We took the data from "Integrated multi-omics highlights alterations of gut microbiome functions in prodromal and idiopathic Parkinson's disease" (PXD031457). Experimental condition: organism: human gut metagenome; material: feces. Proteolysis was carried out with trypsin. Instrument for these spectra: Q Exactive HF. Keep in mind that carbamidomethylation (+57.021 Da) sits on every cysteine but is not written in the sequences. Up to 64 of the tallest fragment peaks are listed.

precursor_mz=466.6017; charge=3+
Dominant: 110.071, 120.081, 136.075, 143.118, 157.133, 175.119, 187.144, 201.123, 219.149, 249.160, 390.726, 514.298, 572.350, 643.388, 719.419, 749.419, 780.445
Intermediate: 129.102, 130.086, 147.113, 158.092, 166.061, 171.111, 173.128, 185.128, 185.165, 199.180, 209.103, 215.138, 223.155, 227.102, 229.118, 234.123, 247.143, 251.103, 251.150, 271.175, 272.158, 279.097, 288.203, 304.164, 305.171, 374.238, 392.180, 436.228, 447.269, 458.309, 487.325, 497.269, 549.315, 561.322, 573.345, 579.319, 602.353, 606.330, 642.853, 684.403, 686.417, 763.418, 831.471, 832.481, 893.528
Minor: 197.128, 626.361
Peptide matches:
1. IYDILHANGIIR [near certain]
Modified residues: none
Chemical formula: C64H104N18O17
Calculated monoisotopic mass: 1396.7827 Da
Share of listed intensity explained: 56%
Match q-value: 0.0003
Observed mass: 1396.783 Da
Residues whose order the peaks leave open: G9-I10
Peak labels: 175.12 y1 | 288.20 y2 | 458.31 y4 | 572.35 y5 | 643.39 y6 | 780.45 y7 | 390.73 y7^2 | 893.53 y8 | 447.27 y8^2 | 561.32 y10^2 | 642.85 y11^2 | 392.18 b3 | 158.09 y1-NH3 | 271.18 y2-NH3 | 626.36 y6-NH3 | 763.42 y7-NH3 | 249.16 a2 | 143.12 internal GI-CO | 171.11 internal GI | 201.12 internal DI-CO | 209.10 internal HA | 223.16 internal LH-CO | 229.12 internal DI | 251.10 internal YD-CO | 251.15 internal LH | 279.10 internal YD | 436.23 internal LHAN | 110.07 immonium H | 136.08 immonium Y